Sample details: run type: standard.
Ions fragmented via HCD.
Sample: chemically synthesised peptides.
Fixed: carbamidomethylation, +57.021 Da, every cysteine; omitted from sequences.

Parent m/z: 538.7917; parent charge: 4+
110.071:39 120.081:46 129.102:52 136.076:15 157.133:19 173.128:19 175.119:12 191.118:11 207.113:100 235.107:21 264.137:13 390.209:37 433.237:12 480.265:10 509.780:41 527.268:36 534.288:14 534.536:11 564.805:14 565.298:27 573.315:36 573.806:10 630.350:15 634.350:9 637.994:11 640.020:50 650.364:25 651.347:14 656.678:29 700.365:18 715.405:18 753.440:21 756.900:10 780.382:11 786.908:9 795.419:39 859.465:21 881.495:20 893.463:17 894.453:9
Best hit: SFSLKCGLIQHQLIHSGAR
Assignment confidence: 0.99
PTMs: only the fixed ones | Chemical formula: C94H154N30O26S | Calculated monoisotopic mass: 2151.1371 Da | Bonds covered: 13 of 18 | Neutral mass: 2151.138 Da | Residues the ladder does not order: S1-F2, S3-L4, G7-L8, S16-A18
Fragment matches: 175.119 [y1 +R], 390.209 [y4 +SGA], 527.268 [y5 +H], 264.137 [y5(2+)], 753.440 [y7 +LI], 881.495 [y8 +Q], 509.780 [y9(2+) +H], 573.806 [y10(2+) +Q], 630.350 [y11(2+) +I], 715.405 [y13(2+) +GL], 795.419 [y14(2+) +C], 859.465 [y15(2+) +K], 573.315 [y15(3+)], 640.020 [y17(3+) +SL], 480.265 [y17(4+)], 235.107 [b2 +SF], 893.463 [b8], 700.365 [b12(2+)], 756.900 [b13(2+) +L], 564.805 [y10-18(2+)], 565.298 [y10-17(2+)], 786.908 [y14-17(2+)], 207.113 [a2], 534.288 [p-18(4+)], 534.536 [p-17(4+)], 110.071 [H immonium], 120.081 [F immonium]